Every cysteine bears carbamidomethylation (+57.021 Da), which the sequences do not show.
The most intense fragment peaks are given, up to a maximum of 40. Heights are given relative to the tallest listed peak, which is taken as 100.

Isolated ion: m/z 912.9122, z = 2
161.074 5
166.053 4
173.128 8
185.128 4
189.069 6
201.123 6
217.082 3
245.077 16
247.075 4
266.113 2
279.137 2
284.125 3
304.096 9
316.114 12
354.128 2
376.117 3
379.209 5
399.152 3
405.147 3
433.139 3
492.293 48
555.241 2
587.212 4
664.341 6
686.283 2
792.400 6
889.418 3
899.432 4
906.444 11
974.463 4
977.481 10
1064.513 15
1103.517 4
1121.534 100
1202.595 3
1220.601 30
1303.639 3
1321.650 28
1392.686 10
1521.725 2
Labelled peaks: 161.07 a2 | 173.13 internal TV-CO | 189.07 b2 | 201.12 internal TV | 217.08 internal DE-CO | 245.08 internal DE | 247.08 internal MD | 304.10 b3 | 316.11 internal DEA | 376.12 internal MDE | 379.21 y3 | 405.15 a4 | 433.14 b4 | 492.29 y4 | 587.21 b6-H2O | 664.34 y6 | 686.28 b7-H2O | 792.40 y7 | 889.42 y8-NH3 | 906.44 y8 | 977.48 y9 | 1064.51 y10 | 1103.52 y11-H2O | 1121.53 y11 | 1202.60 y12-H2O | 1220.60 y12 | 1303.64 y13-H2O | 1321.65 y13 | 1392.69 y14 | 1521.73 y15
Possible sequences:
  GMDEATVGSANQGDIRGF - 0.99
Precursor mass error: -0.5 ppm
Backbone bonds with an ion: 13 of 17
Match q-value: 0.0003
From protein: Proteasomal ubiquitin receptor ADRM1 homolog (rpn-13, Q09289)
Protein's organism: Caenorhabditis elegans
Measured neutral mass: 1823.810 Da
Residues the ladder does not order: G1-M2, G13-D14, R16-F18

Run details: This one is from Caenorhabditis elegans. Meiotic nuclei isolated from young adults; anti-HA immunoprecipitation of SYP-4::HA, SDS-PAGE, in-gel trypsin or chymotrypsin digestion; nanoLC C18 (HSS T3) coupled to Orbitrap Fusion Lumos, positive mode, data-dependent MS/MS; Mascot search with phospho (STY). Sample conditions: strain: syp-4::ha(ie29); gfp::cosa-1(meIs8); genotype: HA-tagged SYP-4, GFP-tagged COSA-1; material: meiotic nuclei from germline; time: young adult (48 hours after L1); medium: peptone-enriched nematode growth medium with E. coli OP50; treatment: bait: anti-HA antibody (SYP-4::HA); extract: anti-HA immunoprecipitation, in-gel digestion. The protein sample was treated with chymotrypsin for digestion.